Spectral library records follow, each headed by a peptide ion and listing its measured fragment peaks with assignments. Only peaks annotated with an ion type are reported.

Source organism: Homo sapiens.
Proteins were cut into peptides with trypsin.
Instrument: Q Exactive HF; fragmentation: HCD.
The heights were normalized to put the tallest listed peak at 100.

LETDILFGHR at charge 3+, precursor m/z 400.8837
102.055 14 immonium E
110.072 64 immonium H
112.087 5 immonium R-NH3
120.081 100 immonium F
158.093 7 y1-NH3
175.119 49 y1
189.086 7 TD-CO internal
199.071 4 TD-H2O internal
199.180 11 IL-CO internal
201.124 15 DI-CO internal
203.102 6 ET-CO internal
215.139 52 a2
217.081 22 TD internal
227.173 6 IL internal
229.117 5 DI internal
231.097 5 ET internal
243.134 30 b2
258.636 8 y4(2+)
312.179 7 y2
328.112 8 ETD-H2O internal
330.165 16 TDI internal
342.204 4 DIL internal
346.123 10 ETD internal
352.172 5 y3-NH3
369.200 60 y3
441.198 8 b4-H2O
459.206 19 b4
499.244 7 y4-NH3
516.267 99 y4
544.300 5 a5
572.290 5 b5
629.348 61 y5
742.434 13 y6
857.464 8 y7
Probability correct: 99%